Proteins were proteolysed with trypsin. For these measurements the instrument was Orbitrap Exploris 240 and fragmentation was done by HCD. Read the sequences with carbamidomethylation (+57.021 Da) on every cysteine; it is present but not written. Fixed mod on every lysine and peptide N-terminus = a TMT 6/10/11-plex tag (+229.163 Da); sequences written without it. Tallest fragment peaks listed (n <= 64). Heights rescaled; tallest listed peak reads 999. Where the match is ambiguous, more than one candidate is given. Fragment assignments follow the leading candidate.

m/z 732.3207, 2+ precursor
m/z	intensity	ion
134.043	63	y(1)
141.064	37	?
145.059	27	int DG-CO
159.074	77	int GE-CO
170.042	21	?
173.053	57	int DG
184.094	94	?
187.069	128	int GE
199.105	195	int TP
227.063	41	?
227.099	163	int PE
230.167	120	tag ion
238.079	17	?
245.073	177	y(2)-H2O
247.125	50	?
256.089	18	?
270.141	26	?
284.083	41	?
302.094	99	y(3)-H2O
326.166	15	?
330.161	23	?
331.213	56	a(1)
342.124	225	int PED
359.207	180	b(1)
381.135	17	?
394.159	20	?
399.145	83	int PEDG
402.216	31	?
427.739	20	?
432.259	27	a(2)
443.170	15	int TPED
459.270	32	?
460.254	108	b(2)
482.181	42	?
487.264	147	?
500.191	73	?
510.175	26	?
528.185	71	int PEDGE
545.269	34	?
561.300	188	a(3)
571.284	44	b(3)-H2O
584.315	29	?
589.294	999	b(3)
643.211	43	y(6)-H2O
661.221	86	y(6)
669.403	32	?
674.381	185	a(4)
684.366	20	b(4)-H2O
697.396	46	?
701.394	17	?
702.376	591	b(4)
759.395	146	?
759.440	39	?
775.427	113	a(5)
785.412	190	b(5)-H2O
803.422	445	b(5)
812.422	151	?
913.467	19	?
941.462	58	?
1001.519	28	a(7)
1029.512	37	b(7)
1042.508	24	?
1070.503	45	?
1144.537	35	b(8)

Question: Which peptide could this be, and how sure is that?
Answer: ETEITPEDGED
Assignment confidence: firm